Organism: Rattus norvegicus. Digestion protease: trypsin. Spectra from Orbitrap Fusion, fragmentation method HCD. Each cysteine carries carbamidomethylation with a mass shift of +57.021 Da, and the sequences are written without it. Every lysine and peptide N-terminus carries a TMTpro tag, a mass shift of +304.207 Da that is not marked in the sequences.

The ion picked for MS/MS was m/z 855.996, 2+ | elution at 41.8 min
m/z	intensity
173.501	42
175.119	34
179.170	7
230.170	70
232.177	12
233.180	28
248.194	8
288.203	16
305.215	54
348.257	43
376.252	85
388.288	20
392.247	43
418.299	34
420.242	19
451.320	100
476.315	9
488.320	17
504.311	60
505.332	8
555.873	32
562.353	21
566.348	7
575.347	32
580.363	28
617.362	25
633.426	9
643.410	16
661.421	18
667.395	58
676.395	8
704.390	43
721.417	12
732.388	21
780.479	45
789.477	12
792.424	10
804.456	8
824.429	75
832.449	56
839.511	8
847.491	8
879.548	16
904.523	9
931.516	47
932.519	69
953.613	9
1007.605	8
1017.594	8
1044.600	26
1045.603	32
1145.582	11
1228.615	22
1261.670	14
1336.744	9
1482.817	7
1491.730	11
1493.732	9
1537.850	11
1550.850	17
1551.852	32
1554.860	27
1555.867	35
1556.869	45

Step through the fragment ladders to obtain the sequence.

At charge 2+, a precursor m/z of 855.996 gives a neutral mass of 1709.977 Da.

y series, read from the C-terminus, beginning at water plus a proton (19.018):
y1 451.320: +432.302 = K(+304.21)
y2 580.363: +129.043 = E
y3 667.395: +87.032 = S
y4 780.479: +113.084 = L/I
y5 879.548: +99.069 = V
y6 1007.605: +128.057 = Q
MH+ exceeds the last y ion by 703.38, corresponding to a gap, left open

Take a proton (1.007) as the start and read the b series from the N-terminus:
b1 376.252: +375.245 = A with the terminal +304.21
b2 504.311: +128.059 = Q
b3 575.347: +71.036 = A
b4 704.390: +129.043 = E
b5 832.449: +128.059 = Q
b6 931.516: +99.067 = V
b7 1044.600: +113.084 = L/I
Subtract the last b ion from the whole peptide (MH+, less water): 648.37 = a gap, left open

The match is the peptide AQAEQVLSEK. Its calculated mass is 1709.981 Da. Telling L from I takes more than these masses.

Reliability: firm
Peak identities: 451.320 y1, 580.363 y2, 667.395 y3, 780.479 y4, 879.548 y5, 1007.605 y6, 376.252 b1, 504.311 b2, 575.347 b3, 704.390 b4, 832.449 b5, 931.516 b6, 1044.600 b7, 562.353 y2-H2O, 348.257 a1, 476.315 a2, 676.395 a4, 804.456 a5, 847.491 p-NH3 2+, 305.215 whole tag, 1045.603 b7 iso1